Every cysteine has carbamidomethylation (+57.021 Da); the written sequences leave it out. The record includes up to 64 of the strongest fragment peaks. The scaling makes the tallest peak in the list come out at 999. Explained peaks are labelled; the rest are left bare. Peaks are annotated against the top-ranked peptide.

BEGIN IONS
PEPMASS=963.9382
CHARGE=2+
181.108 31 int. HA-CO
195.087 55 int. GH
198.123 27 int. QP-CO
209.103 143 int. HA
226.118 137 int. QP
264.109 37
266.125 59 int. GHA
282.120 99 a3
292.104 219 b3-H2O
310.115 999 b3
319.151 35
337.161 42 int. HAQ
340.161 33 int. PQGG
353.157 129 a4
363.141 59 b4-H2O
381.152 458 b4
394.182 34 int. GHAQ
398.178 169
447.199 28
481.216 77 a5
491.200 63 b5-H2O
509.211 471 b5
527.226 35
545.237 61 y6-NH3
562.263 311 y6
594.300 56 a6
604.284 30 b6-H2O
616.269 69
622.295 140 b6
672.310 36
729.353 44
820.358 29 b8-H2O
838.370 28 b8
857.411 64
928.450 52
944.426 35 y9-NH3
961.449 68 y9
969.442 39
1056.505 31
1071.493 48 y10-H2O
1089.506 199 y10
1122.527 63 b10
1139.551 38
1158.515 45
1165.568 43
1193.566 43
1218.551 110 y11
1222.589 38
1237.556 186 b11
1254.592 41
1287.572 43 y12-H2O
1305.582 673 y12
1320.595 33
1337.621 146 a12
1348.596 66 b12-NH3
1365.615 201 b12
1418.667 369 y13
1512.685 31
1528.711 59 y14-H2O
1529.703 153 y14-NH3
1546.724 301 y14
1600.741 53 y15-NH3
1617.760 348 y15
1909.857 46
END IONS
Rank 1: DGHAQISEQRDQPQGGGF
Posterior probability: 99%
Modified residues: none | Molecular formula: C79H119N27O30 | Precursor error: +0.1 ppm | Backbone bonds with an ion: 10 of 17 | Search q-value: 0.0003 | Protein: Ras GTPase-activating protein-binding protein gtbp-1 (gtbp-1, Q21351) | Location: 418-435 | Taxon: Caenorhabditis elegans | Measured neutral mass: 1925.862 Da | Residues whose order the peaks leave open: D1-H3, P13-F18

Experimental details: The sample was obtained from Caenorhabditis elegans. Conditions of this sample: strain: syp-4::ha(ie29); gfp::cosa-1(meIs8); genotype: HA-tagged SYP-4, GFP-tagged COSA-1; material: meiotic nuclei from germline; time: young adult (48 hours after L1); medium: peptone-enriched nematode growth medium with E. coli OP50; treatment: bait: anti-HA antibody (SYP-4::HA); extract: anti-HA immunoprecipitation, in-gel digestion. The peptides result from digestion with chymotrypsin.